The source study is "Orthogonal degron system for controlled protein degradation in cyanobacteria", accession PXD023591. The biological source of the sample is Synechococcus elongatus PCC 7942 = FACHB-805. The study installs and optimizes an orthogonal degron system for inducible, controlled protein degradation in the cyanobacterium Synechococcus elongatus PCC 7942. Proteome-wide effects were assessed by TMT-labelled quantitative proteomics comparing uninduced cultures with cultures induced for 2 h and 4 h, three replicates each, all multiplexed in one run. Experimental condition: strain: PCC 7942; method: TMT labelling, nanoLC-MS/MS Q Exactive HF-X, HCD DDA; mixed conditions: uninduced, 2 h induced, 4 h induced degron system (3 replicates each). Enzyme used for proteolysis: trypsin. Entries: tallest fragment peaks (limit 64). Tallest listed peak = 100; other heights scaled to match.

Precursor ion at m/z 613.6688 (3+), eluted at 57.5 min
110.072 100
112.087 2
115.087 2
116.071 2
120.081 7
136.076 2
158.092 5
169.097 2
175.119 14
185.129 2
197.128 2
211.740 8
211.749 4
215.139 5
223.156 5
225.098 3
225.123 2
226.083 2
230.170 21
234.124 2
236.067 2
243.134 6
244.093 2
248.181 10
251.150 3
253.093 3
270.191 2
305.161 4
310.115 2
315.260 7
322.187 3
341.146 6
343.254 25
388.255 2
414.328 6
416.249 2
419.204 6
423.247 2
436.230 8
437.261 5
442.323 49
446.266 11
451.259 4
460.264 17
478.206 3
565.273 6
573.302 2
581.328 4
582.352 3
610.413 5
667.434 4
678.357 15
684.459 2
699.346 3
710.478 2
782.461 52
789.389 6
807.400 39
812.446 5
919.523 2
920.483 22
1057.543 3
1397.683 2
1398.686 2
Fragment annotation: 110.072 = Imm-H, 112.087 = Imm-R-NH3, 120.081 = Imm-F, 158.092 = y_1-NH3, 169.097 = PA internal, 175.119 = y_1, 197.128 = VP internal, 215.139 = IE-CO internal, 223.156 = HI-CO internal, 225.098 = DH-CO internal, 225.123 = IE-H2O internal, 226.083 = EN-H2O internal, 230.170 = whole tag, 243.134 = IE internal, 244.093 = EN internal, 251.150 = HI internal, 253.093 = DH internal, 305.161 = y_2-NH3, 310.115 = GDH internal, 315.260 = a_1, 322.187 = y_2, 341.146 = PAGD internal, 343.254 = b_1, 414.328 = a_2, 419.204 = y_3-NH3, 436.230 = y_3, 442.323 = b_2, 451.259 = b_7-H2O++, 460.264 = b_7++, 478.206 = PAGDH internal, 565.273 = y_4, 581.328 = b_9++, 610.413 = b_4, 667.434 = b_5, 678.357 = y_5, 699.346 = y_12++, 782.461 = b_6, 789.389 = y_6-H2O, 807.400 = y_6, 919.523 = b_7, 920.483 = y_7, 1057.543 = y_8, 1397.683 = y_12, 1398.686 = y_12 13C
Peptide: [TMT6plex]-LVPAGDHIEIENFR - near certain
Modifications: a TMT 6/10/11-plex tag on the N-terminus
Formula: C80[13C]4H132N21[15N]O24
Theoretical neutral mass: 1837.9889 Da
Neutral mass: 1837.985 Da
Residues the ladder does not order: P3-A4